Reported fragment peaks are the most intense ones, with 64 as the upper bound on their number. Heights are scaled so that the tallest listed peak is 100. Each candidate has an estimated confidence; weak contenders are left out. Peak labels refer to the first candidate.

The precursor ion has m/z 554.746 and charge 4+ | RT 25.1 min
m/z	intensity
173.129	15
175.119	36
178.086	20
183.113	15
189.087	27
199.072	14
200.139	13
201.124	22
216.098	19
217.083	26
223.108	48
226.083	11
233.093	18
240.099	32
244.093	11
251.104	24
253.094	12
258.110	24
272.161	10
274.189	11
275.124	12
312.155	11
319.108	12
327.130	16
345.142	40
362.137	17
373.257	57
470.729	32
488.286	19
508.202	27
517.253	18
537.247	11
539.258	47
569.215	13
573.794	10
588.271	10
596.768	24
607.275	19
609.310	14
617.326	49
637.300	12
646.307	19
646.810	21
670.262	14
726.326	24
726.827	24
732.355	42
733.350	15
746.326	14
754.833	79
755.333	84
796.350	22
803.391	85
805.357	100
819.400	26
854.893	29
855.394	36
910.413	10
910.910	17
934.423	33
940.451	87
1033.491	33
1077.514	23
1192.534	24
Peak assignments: 175.12: y1, 274.19: y2, 373.26: y3, 488.29: y4, 617.33: y5, 732.36: y6, 803.39: y7, 940.45: y8, 470.73: y8++, 1077.51: y9, 539.26: y9++, 1192.53: y10, 596.77: y10++, 646.31: y11++, 726.33: y12++, 754.83: y13++, 805.36: y14++, 854.89: y15++, 251.10: b2, 508.20: b4, 607.28: b5, 637.30: y11-H2O++, 746.33: y13-NH3++, 796.35: y14-H2O++, 910.41: y16-NH3++, 233.09: b2-H2O, 362.14: b3-H2O, 223.11: a2, 173.13: internal VT-CO, 183.11: internal VT-H2O, 189.09: internal SE-CO, 199.07: internal SE-H2O, 201.12: internal VT, 217.08: internal SE, 240.10: internal EQ-H2O, 253.09: internal DH, 258.11: internal EQ, 275.12: internal HH, 319.11: internal TGC(cam), 327.13: internal SEQ-H2O, 345.14: internal SEQ, 646.81: y11++ isotope, 726.83: y12++ isotope, 755.33: y13++ isotope, 855.39: y15++ isotope, 910.91: y16-NH3++ isotope
Peptide candidates:
1. YSEQVTGC(cam)VDHHADEDVVR 0.99
Mods: carbamidomethylation on C8; Elemental formula: C91H138N28O35S; Bond coverage: 16 of 18; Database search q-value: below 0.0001; Source protein: DHHA2 domain-containing protein (FUG_LOCUS89272, A0A4E9DNE1); Residues: 126-144; Taxon: Gibberella zeae; Residues whose order the peaks leave open: Y1-S2, E3-Q4

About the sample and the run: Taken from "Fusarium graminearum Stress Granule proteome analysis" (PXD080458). The sample under study is from Fusarium graminearum. Experimental condition: extract: stress granule-enriched fraction. Protease for the digest: trypsin. Measured on Q Exactive.